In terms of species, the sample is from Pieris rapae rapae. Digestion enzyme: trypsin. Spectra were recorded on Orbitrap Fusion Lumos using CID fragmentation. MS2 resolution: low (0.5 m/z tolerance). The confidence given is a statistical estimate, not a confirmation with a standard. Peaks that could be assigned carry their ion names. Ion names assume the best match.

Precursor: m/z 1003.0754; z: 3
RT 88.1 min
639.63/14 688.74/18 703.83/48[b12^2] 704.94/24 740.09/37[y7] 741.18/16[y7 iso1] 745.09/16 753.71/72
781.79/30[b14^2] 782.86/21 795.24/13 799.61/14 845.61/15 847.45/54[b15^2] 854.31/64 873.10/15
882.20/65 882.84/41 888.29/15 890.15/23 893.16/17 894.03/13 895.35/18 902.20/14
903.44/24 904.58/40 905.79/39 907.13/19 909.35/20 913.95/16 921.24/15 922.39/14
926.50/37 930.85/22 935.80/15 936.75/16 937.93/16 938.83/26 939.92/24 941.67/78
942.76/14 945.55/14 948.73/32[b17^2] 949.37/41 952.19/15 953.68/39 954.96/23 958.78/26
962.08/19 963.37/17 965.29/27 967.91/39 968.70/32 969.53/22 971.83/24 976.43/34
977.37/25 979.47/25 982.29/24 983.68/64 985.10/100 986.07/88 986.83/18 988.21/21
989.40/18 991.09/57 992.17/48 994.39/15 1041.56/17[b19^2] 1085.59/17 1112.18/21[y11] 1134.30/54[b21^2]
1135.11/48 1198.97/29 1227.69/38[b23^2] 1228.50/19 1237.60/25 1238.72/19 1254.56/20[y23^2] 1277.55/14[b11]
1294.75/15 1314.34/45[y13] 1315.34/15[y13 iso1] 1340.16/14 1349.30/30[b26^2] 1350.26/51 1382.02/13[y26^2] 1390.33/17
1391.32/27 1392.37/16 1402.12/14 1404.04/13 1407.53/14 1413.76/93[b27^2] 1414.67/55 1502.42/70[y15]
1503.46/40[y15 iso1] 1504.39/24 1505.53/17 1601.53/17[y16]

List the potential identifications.
- EDLAALEKDYEEVGMDSGEGEGEGGEEY (prob. 99%)